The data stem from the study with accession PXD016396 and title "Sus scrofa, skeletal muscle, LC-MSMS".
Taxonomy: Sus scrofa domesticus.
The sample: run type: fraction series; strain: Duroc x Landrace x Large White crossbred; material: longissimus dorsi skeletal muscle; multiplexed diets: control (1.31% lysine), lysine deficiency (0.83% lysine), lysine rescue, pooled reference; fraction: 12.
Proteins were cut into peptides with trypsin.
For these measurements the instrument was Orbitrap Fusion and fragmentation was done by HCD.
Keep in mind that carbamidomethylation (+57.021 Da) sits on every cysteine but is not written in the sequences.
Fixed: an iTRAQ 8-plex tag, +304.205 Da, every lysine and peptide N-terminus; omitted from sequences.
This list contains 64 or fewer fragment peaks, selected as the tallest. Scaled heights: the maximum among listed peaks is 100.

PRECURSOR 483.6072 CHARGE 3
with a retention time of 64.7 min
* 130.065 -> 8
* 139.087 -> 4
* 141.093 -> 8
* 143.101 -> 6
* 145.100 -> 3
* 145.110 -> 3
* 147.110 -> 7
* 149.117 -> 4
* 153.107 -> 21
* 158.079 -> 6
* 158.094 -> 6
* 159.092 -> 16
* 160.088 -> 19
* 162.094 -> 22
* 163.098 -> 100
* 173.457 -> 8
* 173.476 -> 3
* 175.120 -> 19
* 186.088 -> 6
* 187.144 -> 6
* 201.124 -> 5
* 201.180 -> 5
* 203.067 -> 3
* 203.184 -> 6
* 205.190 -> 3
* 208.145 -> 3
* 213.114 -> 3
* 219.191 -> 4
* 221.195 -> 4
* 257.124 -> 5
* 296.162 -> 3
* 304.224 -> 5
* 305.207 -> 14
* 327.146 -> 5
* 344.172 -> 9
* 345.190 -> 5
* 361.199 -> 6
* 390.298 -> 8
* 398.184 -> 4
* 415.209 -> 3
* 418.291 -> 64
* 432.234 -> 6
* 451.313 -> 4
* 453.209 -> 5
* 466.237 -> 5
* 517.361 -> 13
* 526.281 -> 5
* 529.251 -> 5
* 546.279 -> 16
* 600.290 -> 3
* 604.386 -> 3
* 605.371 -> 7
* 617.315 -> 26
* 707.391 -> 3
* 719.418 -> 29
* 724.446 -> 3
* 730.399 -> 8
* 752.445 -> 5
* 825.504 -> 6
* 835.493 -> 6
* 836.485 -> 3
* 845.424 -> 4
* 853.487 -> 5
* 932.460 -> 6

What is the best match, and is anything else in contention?
LVSDIANAWR, probability 99%

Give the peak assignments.
y1-NH3+ at 158.094, imm. W at 159.092, y1+ at 175.120, int AN at 186.088, int SD at 203.067, int ANA at 257.124, y2-NH3+ at 344.172, y2+ at 361.199, a1+ at 390.298, y3-NH3+ at 415.209, b1+ at 418.291, y3+ at 432.234, b2+ at 517.361, y4-NH3+ at 529.251, y4+ at 546.279, y5-NH3+ at 600.290, b3+ at 604.386, y5+ at 617.315, b4+ at 719.418, y6+ at 730.399, y7+ at 845.424, y8+ at 932.460

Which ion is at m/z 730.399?
Peak at m/z 730.399, assigned y6+: the last 6 residues (IANAWR), charge 1+.

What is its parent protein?
Actinin alpha 3 (ACTN3, A0A5G2QU26), residues 377 to 386 (shared; other genes: 15).

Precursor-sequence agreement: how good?
From the calculated m/z, 483.6103, an error of -6.4 ppm follows.

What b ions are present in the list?
b1, b2, b3 and b4.